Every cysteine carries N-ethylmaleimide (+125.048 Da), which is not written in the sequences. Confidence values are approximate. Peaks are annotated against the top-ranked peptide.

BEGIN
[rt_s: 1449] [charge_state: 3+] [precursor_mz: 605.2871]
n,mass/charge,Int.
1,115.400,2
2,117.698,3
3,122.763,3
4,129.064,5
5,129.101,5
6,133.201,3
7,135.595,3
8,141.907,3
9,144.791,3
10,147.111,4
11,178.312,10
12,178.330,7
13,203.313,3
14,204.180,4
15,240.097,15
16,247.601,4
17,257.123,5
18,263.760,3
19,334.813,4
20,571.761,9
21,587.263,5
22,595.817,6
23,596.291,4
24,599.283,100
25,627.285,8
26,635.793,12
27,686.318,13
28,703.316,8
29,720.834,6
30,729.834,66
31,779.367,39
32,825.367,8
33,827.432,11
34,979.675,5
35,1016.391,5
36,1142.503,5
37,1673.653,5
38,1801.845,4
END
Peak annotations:
* 147.111 = y(1)+
* 827.432 = y(7)+
* 571.761 = y(9)++
* 635.793 = y(10)++
* 686.318 = y(11)++
* 729.834 = y(12)++
* 779.367 = y(13)++
* 257.123 = b(2)+
* 129.101 = y(1)-H2O+
* 627.285 = y(10)-NH3++
* 720.834 = y(12)-H2O++
* 240.097 = b(2)-NH3+
* 825.367 = b(14)-H2O++
* 599.283 = precursor-H2O+++
Rank 1: QQVSTQCSPNRTPDK
Chance of being right: 0.99
Mods: only the fixed ones; Chemical formula: C73H120N24O28S; Calculated monoisotopic mass: 1812.8425 Da; Explained intensity: 74%; Bond coverage: 7 of 14; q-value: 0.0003; Order not shown by the fragments: C7-S8, P9-D14

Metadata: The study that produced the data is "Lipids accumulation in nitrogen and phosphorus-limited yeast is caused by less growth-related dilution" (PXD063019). Species listed for the study: Yarrowia lipolytica and Rhodotorula toruloides. Experimental condition: strain: IFO0880; material: cells; method: label-free data-dependent acquisition, Orbitrap Fusion Lumos. Protease used: trypsin. Tandem mass spectra were obtained by HCD.